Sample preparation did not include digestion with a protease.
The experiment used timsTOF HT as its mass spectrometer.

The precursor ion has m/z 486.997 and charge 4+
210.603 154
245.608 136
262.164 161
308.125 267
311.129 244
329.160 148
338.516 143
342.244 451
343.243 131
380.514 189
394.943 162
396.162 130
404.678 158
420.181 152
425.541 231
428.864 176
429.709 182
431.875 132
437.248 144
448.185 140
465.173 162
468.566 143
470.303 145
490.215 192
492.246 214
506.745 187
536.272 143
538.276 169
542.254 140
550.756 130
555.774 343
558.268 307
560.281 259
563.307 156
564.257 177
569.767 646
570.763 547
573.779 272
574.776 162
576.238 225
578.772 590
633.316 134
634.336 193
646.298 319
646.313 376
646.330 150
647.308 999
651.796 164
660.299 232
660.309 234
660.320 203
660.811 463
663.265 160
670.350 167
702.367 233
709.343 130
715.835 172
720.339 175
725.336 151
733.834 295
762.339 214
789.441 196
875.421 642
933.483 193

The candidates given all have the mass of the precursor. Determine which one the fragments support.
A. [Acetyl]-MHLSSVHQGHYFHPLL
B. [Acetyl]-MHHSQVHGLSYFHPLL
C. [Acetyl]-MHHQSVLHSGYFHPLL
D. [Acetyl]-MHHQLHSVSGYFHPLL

C, which is [Acetyl]-MHHQSVLHSGYFHPLL. Matched ions (b and y): 5 for A, 8 for B, 12 for C and 9 for D.

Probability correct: 0.99
Marked peaks:
m/z 342.24: y3+
m/z 789.44: y6+
m/z 933.48: y8+
m/z 448.19: b3+
m/z 576.24: b4+
m/z 663.27: b5+
m/z 762.34: b6+
m/z 875.42: b7+
m/z 506.75: b8++
m/z 578.77: b10++
m/z 660.30: b11++
m/z 733.83: b12++
m/z 569.77: b10-H2O++
m/z 651.80: b11-NH3++
m/z 725.34: b12-NH3++
m/z 420.18: a3+
m/z 308.13: SGY internal
m/z 490.22: HHQS internal